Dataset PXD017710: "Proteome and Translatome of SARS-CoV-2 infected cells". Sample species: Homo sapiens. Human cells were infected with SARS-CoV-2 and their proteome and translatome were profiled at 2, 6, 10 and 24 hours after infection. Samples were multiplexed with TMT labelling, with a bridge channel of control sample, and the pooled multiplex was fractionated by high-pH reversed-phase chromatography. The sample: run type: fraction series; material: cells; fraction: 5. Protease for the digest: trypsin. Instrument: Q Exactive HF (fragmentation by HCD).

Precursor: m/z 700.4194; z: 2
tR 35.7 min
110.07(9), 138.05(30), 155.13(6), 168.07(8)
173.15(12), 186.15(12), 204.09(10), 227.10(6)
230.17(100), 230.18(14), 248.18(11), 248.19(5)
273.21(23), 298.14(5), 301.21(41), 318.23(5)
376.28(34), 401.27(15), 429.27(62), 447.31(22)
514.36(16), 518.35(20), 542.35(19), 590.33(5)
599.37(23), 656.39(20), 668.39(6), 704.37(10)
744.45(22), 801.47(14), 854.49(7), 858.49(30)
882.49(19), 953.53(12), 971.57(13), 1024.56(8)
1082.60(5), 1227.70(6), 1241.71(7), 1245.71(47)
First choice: [+229.1629]-AQLGGPEAAK[+229.1629]
Probability: 0.99
Lower-ranked matches: none close
Modified residues: a TMT 6/10/11-plex tag on the N-terminus and a TMT 6/10/11-plex tag on K10
Theoretical neutral mass: 1398.8237 Da
Error: +0.4 ppm
Share of listed intensity explained: 73%
Bond coverage: 8 of 9
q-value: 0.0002
Taxon: Homo sapiens
Measured neutral mass: 1398.824 Da
Order taken from the database: P6-E7
Annotated peaks: {"y1": 376.28, "y2": 447.31, "y3": 518.35, "y5": 744.45, "y6": 801.47, "y7": 858.49, "y8": 971.57, "b1": 301.21, "b2": 429.27, "b3": 542.35, "b4": 599.37, "b5": 656.39, "b7": 882.49, "b8": 953.53, "b9": 1024.56, "y9-NH3": 1082.60, "a1": 273.21, "a2": 401.27, "a3": 514.36, "a7": 854.49, "internal-PE": 227.10, "internal-PEA": 298.14, "cleaved tag": 230.17}